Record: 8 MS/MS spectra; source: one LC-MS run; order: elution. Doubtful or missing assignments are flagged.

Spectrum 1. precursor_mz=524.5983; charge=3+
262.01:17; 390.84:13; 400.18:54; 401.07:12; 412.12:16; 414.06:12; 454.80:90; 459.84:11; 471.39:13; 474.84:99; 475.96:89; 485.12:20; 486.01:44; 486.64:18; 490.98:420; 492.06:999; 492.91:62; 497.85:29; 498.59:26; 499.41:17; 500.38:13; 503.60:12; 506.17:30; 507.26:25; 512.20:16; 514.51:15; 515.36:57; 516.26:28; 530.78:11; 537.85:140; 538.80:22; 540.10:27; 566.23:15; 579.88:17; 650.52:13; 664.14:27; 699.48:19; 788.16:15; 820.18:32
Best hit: RQEPLRQPS[Phospho]PQR (prob. 0.95)
Labelled peaks:
y3: 400.18
y5: 664.14
y7++: 474.84
b7++: 454.80
b9-H3PO4++: 537.85
precursor-H3PO4+++: 492.06
y3 iso1: 401.07

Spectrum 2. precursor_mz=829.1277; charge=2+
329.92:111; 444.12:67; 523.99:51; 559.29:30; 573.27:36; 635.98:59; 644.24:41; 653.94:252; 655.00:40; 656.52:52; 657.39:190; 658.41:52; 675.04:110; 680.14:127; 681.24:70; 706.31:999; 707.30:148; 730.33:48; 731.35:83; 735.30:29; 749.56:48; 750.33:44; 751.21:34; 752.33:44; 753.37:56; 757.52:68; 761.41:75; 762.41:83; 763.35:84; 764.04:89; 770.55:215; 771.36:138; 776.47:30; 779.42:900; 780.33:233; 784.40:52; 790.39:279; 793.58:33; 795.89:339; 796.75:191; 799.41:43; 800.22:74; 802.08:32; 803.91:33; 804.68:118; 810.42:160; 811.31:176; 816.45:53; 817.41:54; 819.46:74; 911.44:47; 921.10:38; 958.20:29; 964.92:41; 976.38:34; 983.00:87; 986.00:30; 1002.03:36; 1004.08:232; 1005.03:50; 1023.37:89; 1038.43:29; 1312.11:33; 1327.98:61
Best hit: no confident match

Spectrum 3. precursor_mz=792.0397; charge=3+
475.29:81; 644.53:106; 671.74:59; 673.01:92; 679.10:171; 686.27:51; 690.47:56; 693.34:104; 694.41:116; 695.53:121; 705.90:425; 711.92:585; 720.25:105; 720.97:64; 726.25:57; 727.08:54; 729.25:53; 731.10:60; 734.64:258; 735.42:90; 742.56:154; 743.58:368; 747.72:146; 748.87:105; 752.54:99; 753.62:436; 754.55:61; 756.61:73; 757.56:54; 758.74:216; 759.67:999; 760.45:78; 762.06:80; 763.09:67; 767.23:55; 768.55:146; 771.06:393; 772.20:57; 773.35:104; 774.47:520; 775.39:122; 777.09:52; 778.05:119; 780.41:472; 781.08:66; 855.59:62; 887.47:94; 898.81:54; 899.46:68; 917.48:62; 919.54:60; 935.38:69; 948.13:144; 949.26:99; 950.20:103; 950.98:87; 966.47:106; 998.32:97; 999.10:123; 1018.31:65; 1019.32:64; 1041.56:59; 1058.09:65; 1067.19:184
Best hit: LQHTGPADDGATRS[Phospho]PSIDSIQK (prob. 0.75); LQHTGPADDGAT[Phospho]RSPSIDSIQK (prob. 0.10); anything else (prob. 0.15)
Localization is not certain.
Labelled peaks (top candidate):
y4: 475.29
y8: 887.47
y13++: 720.25
y14++: 778.05
y17++: 919.54
y18++: 948.13
y19++: 998.32
y20++: 1067.19
y20+++: 711.92
b9: 935.38
y7-NH3: 773.35
b9-H2O: 917.48
b14-H3PO4++: 695.53
precursor-H3PO4+++: 759.67

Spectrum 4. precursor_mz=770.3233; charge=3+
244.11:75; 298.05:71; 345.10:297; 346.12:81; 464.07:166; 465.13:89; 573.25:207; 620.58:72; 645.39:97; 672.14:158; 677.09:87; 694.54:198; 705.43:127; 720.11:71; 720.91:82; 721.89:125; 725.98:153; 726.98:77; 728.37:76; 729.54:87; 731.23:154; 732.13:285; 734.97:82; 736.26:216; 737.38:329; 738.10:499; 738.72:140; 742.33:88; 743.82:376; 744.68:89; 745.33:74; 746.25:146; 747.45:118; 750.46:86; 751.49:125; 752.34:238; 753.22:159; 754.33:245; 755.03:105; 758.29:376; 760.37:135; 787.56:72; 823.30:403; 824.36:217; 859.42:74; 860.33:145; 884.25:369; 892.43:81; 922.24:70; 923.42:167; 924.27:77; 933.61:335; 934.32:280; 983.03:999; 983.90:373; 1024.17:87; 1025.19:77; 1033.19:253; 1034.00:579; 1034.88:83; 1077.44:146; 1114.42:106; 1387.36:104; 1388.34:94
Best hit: no reliable match

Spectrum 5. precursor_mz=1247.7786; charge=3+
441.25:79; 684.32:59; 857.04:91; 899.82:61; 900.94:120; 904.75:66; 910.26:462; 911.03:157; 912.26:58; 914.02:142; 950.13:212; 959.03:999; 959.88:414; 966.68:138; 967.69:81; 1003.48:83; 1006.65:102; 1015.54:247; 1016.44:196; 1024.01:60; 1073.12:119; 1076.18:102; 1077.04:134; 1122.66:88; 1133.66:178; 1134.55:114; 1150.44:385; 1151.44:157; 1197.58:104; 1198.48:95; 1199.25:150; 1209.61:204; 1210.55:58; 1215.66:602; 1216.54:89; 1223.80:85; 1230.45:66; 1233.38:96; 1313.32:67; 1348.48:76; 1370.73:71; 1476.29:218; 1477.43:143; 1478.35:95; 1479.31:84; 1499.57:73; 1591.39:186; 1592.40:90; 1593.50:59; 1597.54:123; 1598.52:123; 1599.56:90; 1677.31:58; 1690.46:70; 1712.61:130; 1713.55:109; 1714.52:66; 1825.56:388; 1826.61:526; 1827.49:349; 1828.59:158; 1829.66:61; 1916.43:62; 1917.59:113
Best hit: FSEMMDHM[Oxidation]GGDEDVDLPEVDGADDDSQDS[Phospho]DDEK (prob. 0.40); FSEM[Oxidation]MDHMGGDEDVDLPEVDGADDDS[Phospho]QDSDDEK (prob. 0.15); FSEMMDHM[Oxidation]GGDEDVDLPEVDGADDDS[Phospho]QDSDDEK (prob. 0.15); FSEMM[Oxidation]DHMGGDEDVDLPEVDGADDDS[Phospho]QDSDDEK (prob. 0.15)
Localization is not certain.
Labelled peaks (top candidate):
y8: 1003.48
y10: 1233.38
y11: 1348.48
y13: 1476.29
y14: 1591.39
y15: 1690.46
y16++: 910.26
y17: 1916.43
y17++: 959.03
y18++: 1015.54
y19++: 1073.12
y20++: 1122.66
b14: 1597.54
b15: 1712.61
b15++: 857.04
b16: 1825.56
b19++: 1076.18
b20++: 1133.66
b22++: 1197.58
y18-H3PO4++: 966.68
y19-H3PO4++: 1024.01
b14 iso1: 1598.52
b15 iso1: 1713.55
b16 iso1: 1826.61

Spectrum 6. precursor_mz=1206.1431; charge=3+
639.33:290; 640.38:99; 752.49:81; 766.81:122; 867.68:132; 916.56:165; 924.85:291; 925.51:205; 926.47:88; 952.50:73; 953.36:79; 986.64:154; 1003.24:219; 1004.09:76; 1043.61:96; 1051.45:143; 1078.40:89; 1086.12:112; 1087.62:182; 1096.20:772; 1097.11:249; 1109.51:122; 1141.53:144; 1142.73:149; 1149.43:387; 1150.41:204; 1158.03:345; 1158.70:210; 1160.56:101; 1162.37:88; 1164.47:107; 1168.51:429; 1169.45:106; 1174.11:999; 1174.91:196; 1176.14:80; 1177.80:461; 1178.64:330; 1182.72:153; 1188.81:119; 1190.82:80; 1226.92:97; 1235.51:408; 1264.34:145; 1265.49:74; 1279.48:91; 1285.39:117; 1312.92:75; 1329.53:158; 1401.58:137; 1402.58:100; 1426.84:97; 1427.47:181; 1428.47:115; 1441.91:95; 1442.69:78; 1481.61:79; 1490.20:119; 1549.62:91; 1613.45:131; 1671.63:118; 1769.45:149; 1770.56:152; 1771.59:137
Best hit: KEDS[Phospho]DDS[Phospho]LVDYGEGVNGQFNEDGSFIGQYSGK (prob. 0.85); anything else (prob. 0.15)
Labelled peaks:
y6: 639.33
y7: 752.49
y9: 986.64
y10: 1043.61
y11: 1158.70
y13: 1401.58
y16++: 867.68
y17++: 924.85
y27++: 1481.61
b9: 1149.43
b10: 1264.34
b11: 1427.47
b13: 1613.45
y11-NH3: 1141.53
b8-H3PO4: 952.50
b9-H3PO4: 1051.45
b11-H3PO4: 1329.53
y6 iso1: 640.38
b9 iso1: 1150.41
b10 iso1: 1265.49
y13 iso1: 1402.58
b11 iso1: 1428.47

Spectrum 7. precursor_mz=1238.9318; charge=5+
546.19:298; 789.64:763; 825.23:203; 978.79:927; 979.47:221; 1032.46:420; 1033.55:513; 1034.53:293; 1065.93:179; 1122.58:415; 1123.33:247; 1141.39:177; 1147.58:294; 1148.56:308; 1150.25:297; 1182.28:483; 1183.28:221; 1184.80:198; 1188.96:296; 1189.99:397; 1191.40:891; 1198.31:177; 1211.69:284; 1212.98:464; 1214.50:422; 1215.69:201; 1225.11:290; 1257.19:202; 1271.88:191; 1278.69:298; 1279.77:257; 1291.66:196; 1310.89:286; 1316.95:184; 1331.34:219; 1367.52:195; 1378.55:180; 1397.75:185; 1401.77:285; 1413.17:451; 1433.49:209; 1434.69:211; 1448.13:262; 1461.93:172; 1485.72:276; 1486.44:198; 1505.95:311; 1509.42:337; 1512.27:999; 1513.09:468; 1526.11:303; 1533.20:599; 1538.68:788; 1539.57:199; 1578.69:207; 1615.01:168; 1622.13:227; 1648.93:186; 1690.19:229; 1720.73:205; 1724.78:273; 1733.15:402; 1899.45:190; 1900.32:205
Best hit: unassigned

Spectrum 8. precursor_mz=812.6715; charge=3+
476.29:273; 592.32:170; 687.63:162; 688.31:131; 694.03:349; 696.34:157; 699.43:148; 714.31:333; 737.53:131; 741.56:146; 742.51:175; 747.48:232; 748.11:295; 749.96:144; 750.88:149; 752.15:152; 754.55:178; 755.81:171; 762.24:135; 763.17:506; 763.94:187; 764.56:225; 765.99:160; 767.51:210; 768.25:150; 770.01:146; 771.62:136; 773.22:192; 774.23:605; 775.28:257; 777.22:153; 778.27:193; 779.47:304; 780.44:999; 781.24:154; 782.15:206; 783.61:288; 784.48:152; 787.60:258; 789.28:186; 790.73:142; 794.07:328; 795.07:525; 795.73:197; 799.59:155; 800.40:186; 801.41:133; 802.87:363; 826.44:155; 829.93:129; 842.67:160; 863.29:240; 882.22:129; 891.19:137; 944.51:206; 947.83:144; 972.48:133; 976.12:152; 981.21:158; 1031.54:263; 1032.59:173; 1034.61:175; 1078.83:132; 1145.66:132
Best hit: unassigned

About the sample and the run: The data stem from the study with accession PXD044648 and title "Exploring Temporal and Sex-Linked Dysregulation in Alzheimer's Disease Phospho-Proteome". The biological material was derived from Mus musculus. Global hippocampal phosphoproteome profiling of the 5XFAD familial Alzheimer's disease mouse model versus wild-type mice across three ages (three, six and nine months) with equal numbers of males and females. These runs belong to the nine-month time point. Recorded for this sample: material: hippocampus; time: 9 months of age; extract: TiO2-enriched phosphopeptides. Proteins were digested with trypsin. Mass spectrometer LTQ Orbitrap Elite, fragmentation CID. Low-resolution MS/MS; allow 0.5 m/z on fragment masses.